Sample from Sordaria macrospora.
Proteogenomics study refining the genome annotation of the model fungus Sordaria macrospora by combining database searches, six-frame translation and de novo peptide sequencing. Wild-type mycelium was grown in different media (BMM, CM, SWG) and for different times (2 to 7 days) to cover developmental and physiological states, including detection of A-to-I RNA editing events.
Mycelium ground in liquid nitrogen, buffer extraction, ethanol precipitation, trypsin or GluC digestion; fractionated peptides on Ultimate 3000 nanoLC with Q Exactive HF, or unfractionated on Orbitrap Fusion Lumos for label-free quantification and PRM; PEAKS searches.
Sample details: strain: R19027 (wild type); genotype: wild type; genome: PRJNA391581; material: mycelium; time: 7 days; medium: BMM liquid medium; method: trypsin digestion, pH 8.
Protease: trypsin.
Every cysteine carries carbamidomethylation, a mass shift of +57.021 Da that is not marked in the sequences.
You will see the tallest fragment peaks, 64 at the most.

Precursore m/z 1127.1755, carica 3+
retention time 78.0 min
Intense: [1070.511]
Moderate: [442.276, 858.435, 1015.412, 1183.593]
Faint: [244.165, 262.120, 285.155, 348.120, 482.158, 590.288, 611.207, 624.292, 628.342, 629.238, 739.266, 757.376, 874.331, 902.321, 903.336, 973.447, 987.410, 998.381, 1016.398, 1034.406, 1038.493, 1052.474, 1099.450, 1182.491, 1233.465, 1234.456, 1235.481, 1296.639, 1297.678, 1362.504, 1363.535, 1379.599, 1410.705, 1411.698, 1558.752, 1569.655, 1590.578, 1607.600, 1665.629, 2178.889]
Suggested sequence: HNDDEQYIW[Dioxidation]ESSAGGTFNIIPDTEGEPLGR
Certainty: fairly confident, 90%
Could also be: none
Calculated mass: 3378.4913 Da; Precursor error: +4.0 ppm; Bonds covered: 16 of 29; Measured neutral mass: 3378.505 Da; Order not shown by the fragments: H1-D4, S11-A13, G14-F17, N18-I19, G25-E26, P27-R30
Ions assigned: [(262.120, "FN internal"), (348.120, "W[Dioxidation]E internal"), (442.276, "y_4"), (482.158, "b_4"), (611.207, "b_5"), (628.342, "y_6"), (629.238, "PDTEGE internal"), (739.266, "b_6"), (757.376, "y_7"), (858.435, "y_8"), (874.331, "a_7"), (902.321, "b_7"), (903.336, "b_16-NH3^2"), (973.447, "y_9"), (987.410, "a_8"), (998.381, "b_8-NH3"), (1015.412, "b_8"), (1070.511, "y_10"), (1183.593, "y_11"), (1233.465, "b_9"), (1362.504, "b_10"), (1410.705, "y_13"), (1411.698, "y_13 isotope"), (1590.578, "b_13-NH3"), (1607.600, "b_13"), (2178.889, "b_19-H2O")]